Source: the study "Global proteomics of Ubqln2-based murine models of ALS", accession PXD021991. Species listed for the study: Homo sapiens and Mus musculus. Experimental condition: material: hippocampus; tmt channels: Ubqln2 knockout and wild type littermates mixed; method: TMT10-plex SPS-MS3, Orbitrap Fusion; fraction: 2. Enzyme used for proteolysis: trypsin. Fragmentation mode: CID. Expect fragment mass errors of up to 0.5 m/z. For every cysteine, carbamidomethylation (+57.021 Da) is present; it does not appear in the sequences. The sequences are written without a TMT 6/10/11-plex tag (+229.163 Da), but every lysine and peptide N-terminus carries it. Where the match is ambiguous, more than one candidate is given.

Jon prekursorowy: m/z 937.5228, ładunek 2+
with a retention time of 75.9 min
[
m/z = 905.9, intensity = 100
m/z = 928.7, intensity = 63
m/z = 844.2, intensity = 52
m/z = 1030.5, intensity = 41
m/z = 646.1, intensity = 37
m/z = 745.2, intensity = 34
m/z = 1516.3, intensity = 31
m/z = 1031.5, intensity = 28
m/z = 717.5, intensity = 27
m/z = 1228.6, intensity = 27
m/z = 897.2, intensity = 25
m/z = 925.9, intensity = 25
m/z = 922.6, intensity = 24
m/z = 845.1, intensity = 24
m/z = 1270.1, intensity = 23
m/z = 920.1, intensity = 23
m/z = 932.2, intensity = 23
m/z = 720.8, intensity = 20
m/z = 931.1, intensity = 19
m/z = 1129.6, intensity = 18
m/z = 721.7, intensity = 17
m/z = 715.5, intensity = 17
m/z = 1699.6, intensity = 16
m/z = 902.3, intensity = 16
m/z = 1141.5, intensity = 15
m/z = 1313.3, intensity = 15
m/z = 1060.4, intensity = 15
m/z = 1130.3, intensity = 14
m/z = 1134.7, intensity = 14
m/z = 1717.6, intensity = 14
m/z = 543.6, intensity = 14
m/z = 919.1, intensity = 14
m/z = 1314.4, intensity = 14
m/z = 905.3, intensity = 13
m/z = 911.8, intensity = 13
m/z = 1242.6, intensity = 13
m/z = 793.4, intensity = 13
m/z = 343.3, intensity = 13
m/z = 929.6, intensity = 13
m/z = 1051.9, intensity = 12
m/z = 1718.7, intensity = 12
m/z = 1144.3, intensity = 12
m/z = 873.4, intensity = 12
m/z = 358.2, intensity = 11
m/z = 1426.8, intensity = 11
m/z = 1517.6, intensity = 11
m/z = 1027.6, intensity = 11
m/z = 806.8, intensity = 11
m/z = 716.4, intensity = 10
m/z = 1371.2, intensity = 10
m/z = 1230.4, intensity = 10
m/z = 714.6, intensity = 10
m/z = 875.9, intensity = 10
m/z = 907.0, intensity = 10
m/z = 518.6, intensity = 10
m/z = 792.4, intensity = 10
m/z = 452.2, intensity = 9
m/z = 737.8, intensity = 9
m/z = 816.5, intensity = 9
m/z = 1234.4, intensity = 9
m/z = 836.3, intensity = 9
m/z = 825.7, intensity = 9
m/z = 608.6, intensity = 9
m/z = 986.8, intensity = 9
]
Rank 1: QCQVVVSEATIVGVR - confident
Mods: only the fixed ones; Formula: C77[13C]4H141N22[15N]O25S; Calculated mass: 1873.0294 Da; Share of listed intensity explained: 32%; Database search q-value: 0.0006; Protein match: Breakpoint cluster region protein (Bcr, Q6PAJ1); Protein's organism: Mus musculus
Matched peaks:
715.5  y7
1030.5  y10
1129.6  y11
1228.6  y12
646.1  b3
745.2  b4
1230.4  b9
1699.6  b14
1141.5  b8-H2O
358.2  b1 or y7++
844.2  y8 or b5
928.7  prec-H2O++
716.4  y7 M+1
1031.5  y10 M+1